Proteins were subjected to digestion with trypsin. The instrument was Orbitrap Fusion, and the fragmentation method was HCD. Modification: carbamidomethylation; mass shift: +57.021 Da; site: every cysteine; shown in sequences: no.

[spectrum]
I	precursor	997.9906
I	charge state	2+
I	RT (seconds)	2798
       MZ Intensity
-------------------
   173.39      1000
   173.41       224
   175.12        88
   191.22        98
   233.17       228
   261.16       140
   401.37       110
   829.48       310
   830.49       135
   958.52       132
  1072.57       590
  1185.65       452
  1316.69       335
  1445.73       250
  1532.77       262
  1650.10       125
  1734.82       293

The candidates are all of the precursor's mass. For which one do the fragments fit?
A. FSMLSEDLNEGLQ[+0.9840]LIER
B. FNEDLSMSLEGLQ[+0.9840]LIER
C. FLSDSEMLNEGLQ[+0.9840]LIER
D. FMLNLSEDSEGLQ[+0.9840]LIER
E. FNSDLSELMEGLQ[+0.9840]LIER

Chosen: C (FLSDSEMLNEGLQ[+0.9840]LIER).

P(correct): 0.90
Marked peaks: 175.12 -> y1; 829.48 -> y7; 958.52 -> y8; 1072.57 -> y9; 1185.65 -> y10; 1316.69 -> y11; 1445.73 -> y12; 1532.77 -> y13; 1734.82 -> y15; 261.16 -> b2; 233.17 -> a2